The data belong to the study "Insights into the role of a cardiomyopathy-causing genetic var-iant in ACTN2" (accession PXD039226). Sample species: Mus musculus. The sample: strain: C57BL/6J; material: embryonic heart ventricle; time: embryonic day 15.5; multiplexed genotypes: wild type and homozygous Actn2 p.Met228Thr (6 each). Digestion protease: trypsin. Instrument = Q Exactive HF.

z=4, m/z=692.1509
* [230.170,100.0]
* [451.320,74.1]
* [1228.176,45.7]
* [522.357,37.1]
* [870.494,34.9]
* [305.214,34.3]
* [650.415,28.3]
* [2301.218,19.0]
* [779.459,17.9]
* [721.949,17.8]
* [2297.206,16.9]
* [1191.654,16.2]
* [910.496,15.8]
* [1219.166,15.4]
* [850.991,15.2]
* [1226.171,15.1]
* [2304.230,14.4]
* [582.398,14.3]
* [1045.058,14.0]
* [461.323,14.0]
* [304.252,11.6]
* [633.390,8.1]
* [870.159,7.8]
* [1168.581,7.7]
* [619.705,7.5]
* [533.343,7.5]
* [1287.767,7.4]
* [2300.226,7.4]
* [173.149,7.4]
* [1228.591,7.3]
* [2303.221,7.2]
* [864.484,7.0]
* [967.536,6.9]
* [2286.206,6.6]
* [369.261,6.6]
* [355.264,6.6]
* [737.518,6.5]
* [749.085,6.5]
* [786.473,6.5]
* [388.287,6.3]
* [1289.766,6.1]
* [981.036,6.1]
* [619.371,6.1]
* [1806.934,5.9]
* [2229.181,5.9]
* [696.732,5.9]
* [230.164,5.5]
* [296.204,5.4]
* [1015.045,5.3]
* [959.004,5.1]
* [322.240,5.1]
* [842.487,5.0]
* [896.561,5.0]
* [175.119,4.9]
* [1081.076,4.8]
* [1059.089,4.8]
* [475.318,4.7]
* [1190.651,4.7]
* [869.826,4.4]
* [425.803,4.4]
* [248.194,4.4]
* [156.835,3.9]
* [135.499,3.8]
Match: [TMTpro]-K[TMTpro]LAEK[TMTpro]DEEMEQAK[TMTpro] (99%)
Mods: a TMTpro tag on the N-terminus, a TMTpro tag on K1, a TMTpro tag on K5 and a TMTpro tag on K13
Elemental formula: C96[13C]28H209N21[15N]8O37S
Calculated monoisotopic mass: 2764.5787 Da
Precursor error: -1.5 ppm
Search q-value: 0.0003
Residues whose order the peaks leave open: E4-D6
Annotation: 305.214 intact tag, 369.261 b_1++, 425.803 b_2++, 451.320 y_1, 461.323 b_3++, 522.357 y_2, 533.343 b_6+++, 619.371 b_8+++, 619.705 b_8+++ M+1, 633.390 y_3-NH3, 650.415 y_3, 737.518 b_1, 779.459 y_4, 910.496 y_5, 1015.045 y_12++, 1168.581 y_7